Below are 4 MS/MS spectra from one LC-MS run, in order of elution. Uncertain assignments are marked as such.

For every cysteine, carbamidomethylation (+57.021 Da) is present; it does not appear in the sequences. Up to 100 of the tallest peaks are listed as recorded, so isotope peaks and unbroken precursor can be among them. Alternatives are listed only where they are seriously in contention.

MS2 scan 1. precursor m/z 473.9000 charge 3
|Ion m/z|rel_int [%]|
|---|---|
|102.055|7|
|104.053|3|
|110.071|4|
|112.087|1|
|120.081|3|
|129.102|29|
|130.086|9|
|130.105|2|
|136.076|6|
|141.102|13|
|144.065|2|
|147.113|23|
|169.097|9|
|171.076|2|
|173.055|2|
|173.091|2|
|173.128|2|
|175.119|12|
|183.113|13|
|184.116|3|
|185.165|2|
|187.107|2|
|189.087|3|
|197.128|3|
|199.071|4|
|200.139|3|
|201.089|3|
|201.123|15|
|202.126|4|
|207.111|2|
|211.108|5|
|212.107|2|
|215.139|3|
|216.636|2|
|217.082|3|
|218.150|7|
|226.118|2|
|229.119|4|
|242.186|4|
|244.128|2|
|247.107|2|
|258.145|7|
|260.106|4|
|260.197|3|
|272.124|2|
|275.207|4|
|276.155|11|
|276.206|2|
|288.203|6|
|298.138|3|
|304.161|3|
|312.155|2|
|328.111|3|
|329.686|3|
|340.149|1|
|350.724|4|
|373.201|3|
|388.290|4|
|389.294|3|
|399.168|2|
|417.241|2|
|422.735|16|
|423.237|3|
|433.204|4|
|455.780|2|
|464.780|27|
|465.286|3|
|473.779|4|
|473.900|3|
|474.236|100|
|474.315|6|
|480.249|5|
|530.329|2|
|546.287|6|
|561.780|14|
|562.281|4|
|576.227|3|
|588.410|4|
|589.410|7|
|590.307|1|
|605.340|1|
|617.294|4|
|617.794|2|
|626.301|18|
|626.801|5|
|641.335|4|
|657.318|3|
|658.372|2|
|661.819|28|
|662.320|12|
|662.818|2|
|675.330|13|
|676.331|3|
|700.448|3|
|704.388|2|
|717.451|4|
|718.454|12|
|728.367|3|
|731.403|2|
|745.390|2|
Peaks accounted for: 175.12 -> y1 +R, 216.64 -> y3++ +TR, 329.69 -> y5++ +PE, 745.39 -> y6 +S, 373.20 -> y6++, 422.74 -> y7++ +V, 480.25 -> y8++ +D, 561.78 -> y9++ +Y, 626.30 -> y10++ +E, 661.82 -> y11++ +A, 169.10 -> b2 +PA, 298.14 -> b3 +E, 576.23 -> b5 +YD, 641.34 -> y5-NH3, 728.37 -> y6-NH3, 617.29 -> y10-H2O++, 141.10 -> a2, 473.90 -> precursor+++, 102.06 -> imm E, 112.09 -> imm R-NH3, 136.08 -> imm Y, 423.24 -> y7++ iso1, 562.28 -> y9++ iso1, 617.79 -> y10-H2O++ iso1, 626.80 -> y10++ iso1, 662.32 -> y11++ iso1, 662.82 -> y11++ iso2
Putative peptide: PAEYDVSPETRR [firm]
Precursor mass error: -0.6 ppm | Species: Mus musculus | Specificity: one end was not made by the enzyme | Stretches of unproven order: P8-E9, T10-R11

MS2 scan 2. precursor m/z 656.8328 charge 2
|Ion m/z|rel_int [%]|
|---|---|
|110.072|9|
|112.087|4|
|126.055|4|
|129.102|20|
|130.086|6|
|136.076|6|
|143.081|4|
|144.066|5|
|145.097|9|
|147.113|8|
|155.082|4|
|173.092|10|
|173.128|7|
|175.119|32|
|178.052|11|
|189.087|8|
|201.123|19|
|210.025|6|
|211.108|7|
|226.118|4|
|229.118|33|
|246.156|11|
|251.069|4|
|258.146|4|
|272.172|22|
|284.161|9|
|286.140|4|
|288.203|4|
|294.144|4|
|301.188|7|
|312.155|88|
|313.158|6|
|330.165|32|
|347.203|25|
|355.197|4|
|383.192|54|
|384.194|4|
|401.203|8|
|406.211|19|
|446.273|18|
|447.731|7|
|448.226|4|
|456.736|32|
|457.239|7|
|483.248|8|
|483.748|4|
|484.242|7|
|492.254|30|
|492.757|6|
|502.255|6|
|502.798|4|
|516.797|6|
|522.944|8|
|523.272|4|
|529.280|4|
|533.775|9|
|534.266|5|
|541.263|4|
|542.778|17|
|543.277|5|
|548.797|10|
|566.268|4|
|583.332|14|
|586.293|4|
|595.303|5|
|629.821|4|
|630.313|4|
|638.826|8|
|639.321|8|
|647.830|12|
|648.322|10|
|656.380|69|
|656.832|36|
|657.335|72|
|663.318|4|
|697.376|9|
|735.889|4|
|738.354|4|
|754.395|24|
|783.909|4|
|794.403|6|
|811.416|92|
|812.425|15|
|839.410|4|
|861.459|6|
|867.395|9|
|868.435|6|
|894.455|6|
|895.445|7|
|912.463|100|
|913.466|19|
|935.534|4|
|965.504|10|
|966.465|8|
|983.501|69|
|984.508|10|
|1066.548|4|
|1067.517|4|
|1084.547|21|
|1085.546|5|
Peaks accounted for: 175.12 -> y1 +R, 246.16 -> y2 +A, 347.20 -> y3 +T, 446.27 -> y4 +V, 583.33 -> y5 +H, 697.38 -> y6 +N, 754.40 -> y7 +G, 811.42 -> y8 +G, 406.21 -> y8++, 912.46 -> y9 +T, 456.74 -> y9++, 983.50 -> y10 +A, 492.25 -> y10++, 1084.55 -> y11 +T, 542.78 -> y11++, 229.12 -> b2 +(fo)-SL, 330.17 -> b3 +T, 401.20 -> b4 +A, 502.26 -> b5 +T, 867.40 -> b9, 966.47 -> b10 +V, 1067.52 -> b11 +T, 894.46 -> y9-H2O, 895.45 -> y9-NH3, 447.73 -> y9-H2O++, 448.23 -> y9-NH3++, 483.25 -> y10-H2O++, 1066.55 -> y11-H2O, 533.78 -> y11-H2O++, 211.11 -> b2-H2O, 312.16 -> b3-H2O, 383.19 -> b4-H2O, 484.24 -> b5-H2O, 541.26 -> b6-H2O, 201.12 -> a2, 647.83 -> precursor-H2O++, 648.32 -> precursor-NH3++, 656.83 -> precursor++, 145.10 -> internal-TA-CO, 155.08 -> internal-TA-H2O, 173.09 -> internal-TA, 110.07 -> imm H, 112.09 -> imm R-NH3, 313.16 -> b3-H2O iso1, 384.19 -> b4-H2O iso1, 457.24 -> y9++ iso1, 483.75 -> y10-H2O++ iso1, 492.76 -> y10++ iso1, 543.28 -> y11++ iso1, 812.43 -> y8 iso1, 913.47 -> y9 iso1, 984.51 -> y10 iso1, 1085.55 -> y11 iso1
Putative peptide: (fo)-SLTATGGNHVTAR [fair]; else S(fo)LTATGGNHVTAR [speculative]
Species: Mus musculus

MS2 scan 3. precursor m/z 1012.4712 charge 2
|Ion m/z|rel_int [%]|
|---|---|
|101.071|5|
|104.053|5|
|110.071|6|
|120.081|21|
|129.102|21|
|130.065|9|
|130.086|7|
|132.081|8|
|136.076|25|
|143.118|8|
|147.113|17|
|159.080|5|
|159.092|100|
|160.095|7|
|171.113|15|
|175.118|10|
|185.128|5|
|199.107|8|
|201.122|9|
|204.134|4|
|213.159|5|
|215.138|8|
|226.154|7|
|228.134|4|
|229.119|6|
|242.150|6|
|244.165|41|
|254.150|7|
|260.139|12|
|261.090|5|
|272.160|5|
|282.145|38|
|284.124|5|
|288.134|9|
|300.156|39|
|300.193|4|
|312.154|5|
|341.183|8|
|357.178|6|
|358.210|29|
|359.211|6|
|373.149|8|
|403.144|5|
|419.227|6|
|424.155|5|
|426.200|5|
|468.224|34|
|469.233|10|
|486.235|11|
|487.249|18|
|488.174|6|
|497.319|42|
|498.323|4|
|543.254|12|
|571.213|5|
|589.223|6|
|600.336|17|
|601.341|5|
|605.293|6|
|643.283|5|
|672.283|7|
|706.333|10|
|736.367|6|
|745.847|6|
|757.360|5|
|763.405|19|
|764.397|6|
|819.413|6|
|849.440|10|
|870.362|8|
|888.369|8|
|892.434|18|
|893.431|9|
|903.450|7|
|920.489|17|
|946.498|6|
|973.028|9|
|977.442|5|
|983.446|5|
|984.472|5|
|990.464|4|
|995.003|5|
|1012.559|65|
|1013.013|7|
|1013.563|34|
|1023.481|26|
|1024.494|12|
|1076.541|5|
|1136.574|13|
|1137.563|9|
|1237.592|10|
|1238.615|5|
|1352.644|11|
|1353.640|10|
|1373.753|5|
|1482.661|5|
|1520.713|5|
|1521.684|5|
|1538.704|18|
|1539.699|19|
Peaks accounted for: 147.11 -> y1 +K, 244.17 -> y2 +P, 358.21 -> y3 +N, 487.25 -> y4 +E, 600.34 -> y5 +L, 763.41 -> y6 +Y, 892.43 -> y7 +E, 1023.48 -> y8 +M, 1136.57 -> y9 +L, 1237.59 -> y10 +T, 1352.64 -> y11 +D, 1538.70 -> y13 +GE, 199.11 -> b2 +(fo)-GI, 300.16 -> b3 +T, 486.24 -> b4 +W, 543.25 -> b5 +G, 888.37 -> b8 +EDT, 129.10 -> y1-H2O, 130.09 -> y1-NH3, 226.15 -> y2-H2O, 341.18 -> y3-NH3, 469.23 -> y4-H2O, 1520.71 -> y13-H2O, 1521.68 -> y13-NH3, 282.15 -> b3-H2O, 468.22 -> b4-H2O, 870.36 -> b8-H2O, 983.45 -> b9-H2O, 171.11 -> a2, 272.16 -> a3, 215.14 -> internal-IT, 260.14 -> internal-TW-CO, 261.09 -> internal-ME, 288.13 -> internal-TW, 357.18 -> internal-LEN, 373.15 -> internal-WGE, 403.14 -> internal-GEDT, 424.16 -> internal-MEY, 488.17 -> internal-WGED, 104.05 -> imm M, 136.08 -> imm Y, 159.09 -> imm W, 160.10 -> imm W iso1, 359.21 -> y3 iso1, 601.34 -> y5 iso1, 893.43 -> y7 iso1, 1353.64 -> y11 iso1, 1539.70 -> y13 iso1
Putative peptide: (fo)-GITWGEDTLMEYLENPK [fair]; else GIT(fo)WGEDTLMEYLENPK [speculative]
Species: Mus musculus

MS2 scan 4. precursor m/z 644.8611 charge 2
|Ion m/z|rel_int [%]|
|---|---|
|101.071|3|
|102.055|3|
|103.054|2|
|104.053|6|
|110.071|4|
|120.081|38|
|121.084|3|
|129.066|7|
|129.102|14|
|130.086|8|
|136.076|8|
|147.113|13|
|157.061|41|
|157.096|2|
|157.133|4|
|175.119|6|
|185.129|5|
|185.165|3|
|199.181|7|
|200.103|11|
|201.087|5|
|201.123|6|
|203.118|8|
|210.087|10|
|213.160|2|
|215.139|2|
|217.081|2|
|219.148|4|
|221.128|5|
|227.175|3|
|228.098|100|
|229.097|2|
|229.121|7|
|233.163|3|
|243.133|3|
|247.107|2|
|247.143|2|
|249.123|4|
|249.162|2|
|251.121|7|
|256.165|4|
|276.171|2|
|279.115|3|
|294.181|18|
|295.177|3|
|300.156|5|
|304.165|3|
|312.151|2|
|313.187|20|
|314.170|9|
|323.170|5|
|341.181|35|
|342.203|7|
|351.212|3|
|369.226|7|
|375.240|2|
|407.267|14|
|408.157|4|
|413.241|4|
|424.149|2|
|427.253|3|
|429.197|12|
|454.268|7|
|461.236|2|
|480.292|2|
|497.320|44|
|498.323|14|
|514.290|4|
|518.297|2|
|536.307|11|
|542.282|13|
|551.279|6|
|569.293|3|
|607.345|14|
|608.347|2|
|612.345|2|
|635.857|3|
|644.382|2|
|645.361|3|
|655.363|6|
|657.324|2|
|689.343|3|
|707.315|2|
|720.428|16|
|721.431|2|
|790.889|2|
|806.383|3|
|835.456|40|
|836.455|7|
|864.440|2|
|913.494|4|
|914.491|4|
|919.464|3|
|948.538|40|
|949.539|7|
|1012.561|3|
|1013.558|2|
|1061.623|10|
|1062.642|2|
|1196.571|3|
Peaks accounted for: 147.11 -> y1 +K, 294.18 -> y2 +F, 407.27 -> y3 +L, 536.31 -> y4 +E, 607.35 -> y5 +A, 720.43 -> y6 +I, 835.46 -> y7 +D, 948.54 -> y8 +L, 1061.62 -> y9 +L, 157.06 -> b1 +(fo)-Q, 228.10 -> b2 +A, 341.18 -> b3 +L, 454.27 -> b4 +L, 569.29 -> b5 +D, 129.10 -> y1-H2O, 130.09 -> y1-NH3, 276.17 -> y2-H2O, 518.30 -> y4-H2O, 210.09 -> b2-H2O, 323.17 -> b3-H2O, 551.28 -> b5-H2O, 864.44 -> b8-H2O, 129.07 -> a1, 200.10 -> a2, 313.19 -> a3, 635.86 -> precursor-H2O++, 157.13 -> internal-AL-CO, 185.13 -> internal-AL, 199.18 -> internal-LL-CO, 201.09 -> internal-AE, 215.14 -> internal-EL-CO, 227.18 -> internal-LL, 243.13 -> internal-EL, 300.16 -> internal-DIA, 314.17 -> internal-IAE, 342.20 -> internal-LLD, 413.24 -> internal-ALLD, 427.25 -> internal-IAEL, 429.20 -> internal-DIAE, 461.24 -> internal-AELF, 101.07 -> imm Q, 102.06 -> imm E, 120.08 -> imm F, 121.08 -> imm F iso1, 608.35 -> y5 iso1, 721.43 -> y6 iso1, 836.46 -> y7 iso1, 949.54 -> y8 iso1
Putative peptide: (fo)-QALLDIAELFK [good]
Precursor mass error: +0.1 ppm | Species: Mus musculus | Stretches of unproven order: none

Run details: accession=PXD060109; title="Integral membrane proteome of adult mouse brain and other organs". In terms of species, the sample is from Mus musculus. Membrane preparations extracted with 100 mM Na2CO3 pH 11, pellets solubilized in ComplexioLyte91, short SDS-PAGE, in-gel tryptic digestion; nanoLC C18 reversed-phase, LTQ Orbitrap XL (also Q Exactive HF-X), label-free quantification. Proteolysis was carried out with trypsin.